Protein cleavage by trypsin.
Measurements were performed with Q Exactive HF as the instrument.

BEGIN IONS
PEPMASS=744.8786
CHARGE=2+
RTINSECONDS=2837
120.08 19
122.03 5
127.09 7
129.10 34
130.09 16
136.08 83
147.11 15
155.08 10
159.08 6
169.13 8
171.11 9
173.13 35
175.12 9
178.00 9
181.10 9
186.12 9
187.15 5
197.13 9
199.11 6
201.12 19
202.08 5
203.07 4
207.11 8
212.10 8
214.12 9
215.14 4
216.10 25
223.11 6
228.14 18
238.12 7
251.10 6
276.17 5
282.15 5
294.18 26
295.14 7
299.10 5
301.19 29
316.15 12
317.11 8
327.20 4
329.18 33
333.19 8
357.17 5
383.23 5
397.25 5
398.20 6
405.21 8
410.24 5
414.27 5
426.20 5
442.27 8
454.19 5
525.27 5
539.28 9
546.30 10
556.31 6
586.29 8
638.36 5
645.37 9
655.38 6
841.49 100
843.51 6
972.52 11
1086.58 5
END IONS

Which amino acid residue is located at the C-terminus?
R, arginine.

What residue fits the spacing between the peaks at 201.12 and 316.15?
A gap of 115.03 fits aspartate (D), residue mass 115.03.

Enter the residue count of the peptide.
Residue count: 14.

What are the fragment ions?
175.12 y1 +R | 276.17 y2 +T | 333.19 y3 +G | 546.30 y5 +NV | 645.37 y6 +V | 841.49 y8 +PV | 972.52 y9 +M | 1086.58 y10 +N | 201.12 b2 +SL | 316.15 b3 +D | 173.13 a2 | 299.10 int. DSN-H2O | 317.11 int. DSN

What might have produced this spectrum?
{"SLDSNMPVVNVGTR": "99%"}

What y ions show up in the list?
y1, y2, y3, y5, y6, y8, y9 and y10.

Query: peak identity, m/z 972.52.
m/z 972.52 is y9: the last 9 residues (MPVVNVGTR), charge 1+.

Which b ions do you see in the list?
b2 and b3.

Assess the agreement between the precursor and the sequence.
The m/z calculates to 744.8774, so the error is +1.6 ppm.